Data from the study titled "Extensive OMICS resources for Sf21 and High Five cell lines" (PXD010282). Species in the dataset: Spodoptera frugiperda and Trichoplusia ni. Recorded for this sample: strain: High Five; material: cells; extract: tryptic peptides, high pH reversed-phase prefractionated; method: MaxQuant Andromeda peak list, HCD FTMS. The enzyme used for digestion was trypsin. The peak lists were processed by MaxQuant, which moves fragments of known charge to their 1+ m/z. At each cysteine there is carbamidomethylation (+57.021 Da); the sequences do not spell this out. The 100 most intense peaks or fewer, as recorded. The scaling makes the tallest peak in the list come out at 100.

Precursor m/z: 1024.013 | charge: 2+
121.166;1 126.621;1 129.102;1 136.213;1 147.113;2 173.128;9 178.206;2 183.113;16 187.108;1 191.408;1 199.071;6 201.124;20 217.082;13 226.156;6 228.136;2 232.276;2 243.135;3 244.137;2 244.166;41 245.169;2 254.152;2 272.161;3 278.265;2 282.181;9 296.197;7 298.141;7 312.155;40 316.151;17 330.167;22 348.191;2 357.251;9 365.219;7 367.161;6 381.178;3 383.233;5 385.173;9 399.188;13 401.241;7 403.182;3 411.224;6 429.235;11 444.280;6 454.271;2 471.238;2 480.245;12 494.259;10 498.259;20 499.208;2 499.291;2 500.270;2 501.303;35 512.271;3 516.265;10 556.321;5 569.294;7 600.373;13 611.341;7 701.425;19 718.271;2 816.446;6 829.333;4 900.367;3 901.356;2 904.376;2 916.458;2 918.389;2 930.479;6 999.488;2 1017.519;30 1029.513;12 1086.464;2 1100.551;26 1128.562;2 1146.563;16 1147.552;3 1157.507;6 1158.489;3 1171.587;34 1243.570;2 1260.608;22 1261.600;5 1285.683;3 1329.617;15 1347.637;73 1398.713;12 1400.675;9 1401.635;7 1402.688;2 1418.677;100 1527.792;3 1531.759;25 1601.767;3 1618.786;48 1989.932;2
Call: LSEVSIASNESNDTVGSLPK [0.99]
Modifications: none
Elemental formula: C85H143N23O35
Theoretical neutral mass: 2046.0117 Da
Explained intensity: 74%
Backbone bonds with an ion: 18 of 19
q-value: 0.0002
Protein's organism: Trichoplusia ni
Neutral mass: 2046.011 Da
Ions assigned:
129.102 → y1-H2O
147.113 → y1
173.128 → a2
183.113 → b2-H2O
187.108 → internal VS
199.071 → internal SE-H2O
201.124 → b2
217.082 → internal SE
226.156 → y2-H2O
244.166 → y2
245.169 → y2 iso1
254.152 → internal SIA-H2O
272.161 → internal SIA
298.141 → internal SEV-H2O
312.155 → b3-H2O
316.151 → internal SEV
330.167 → b3
357.251 → y3
401.241 → a4
403.182 → internal SEVS
411.224 → b4-H2O
429.235 → b4
444.280 → y4
498.259 → b5-H2O
501.303 → y5
516.265 → b5
600.373 → y6
611.341 → b6-H2O
701.425 → y7
816.446 → y8
930.479 → y9
1017.519 → y10
1128.562 → y11-H2O
1146.563 → y11
1243.570 → y12-NH3
1260.608 → y12
1329.617 → y13-H2O
1347.637 → y13
1400.675 → y14-H2O
1401.635 → y14-NH3
1418.677 → y14
1531.759 → y15
1601.767 → y16-NH3
1618.786 → y16